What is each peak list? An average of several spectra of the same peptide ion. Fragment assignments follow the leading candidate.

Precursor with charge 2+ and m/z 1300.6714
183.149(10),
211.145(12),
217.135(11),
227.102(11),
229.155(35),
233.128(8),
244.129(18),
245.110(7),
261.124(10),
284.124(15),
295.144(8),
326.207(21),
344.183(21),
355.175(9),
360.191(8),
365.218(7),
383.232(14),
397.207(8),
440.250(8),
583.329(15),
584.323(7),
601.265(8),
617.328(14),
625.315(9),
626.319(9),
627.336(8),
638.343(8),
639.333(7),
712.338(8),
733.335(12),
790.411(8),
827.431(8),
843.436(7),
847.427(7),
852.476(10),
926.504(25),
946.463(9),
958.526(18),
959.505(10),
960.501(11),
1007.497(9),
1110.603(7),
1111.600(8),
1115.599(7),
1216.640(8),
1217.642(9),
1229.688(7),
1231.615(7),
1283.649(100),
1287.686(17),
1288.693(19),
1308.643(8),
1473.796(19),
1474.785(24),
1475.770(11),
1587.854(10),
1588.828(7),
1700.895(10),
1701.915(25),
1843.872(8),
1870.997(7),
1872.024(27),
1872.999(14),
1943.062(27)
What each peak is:
y5 733.335
y7 959.505
y9 1115.599
y10 1216.640
y11 1287.686
y13 1473.796
y15 1701.915
y17 1872.024
y18 1943.062
y2-17 344.183
b8-17 712.338
y7 iso1 960.501
y10 iso1 1217.642
y11 iso1 1288.693
y13 iso1 1474.785
y13 iso2 1475.770
y17 iso1 1872.999
Peptide matches:
1) IDGTGN[+0.9840]VAGLN[+0.9840]ISVATGVLLGEWWR [very likely, 90%]
Formula: C117H182N30O37
Intensity explained: 31%
Cleavages seen: 9 of 24

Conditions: Species of origin: Escherichia coli. The method of fragmentation was HCD.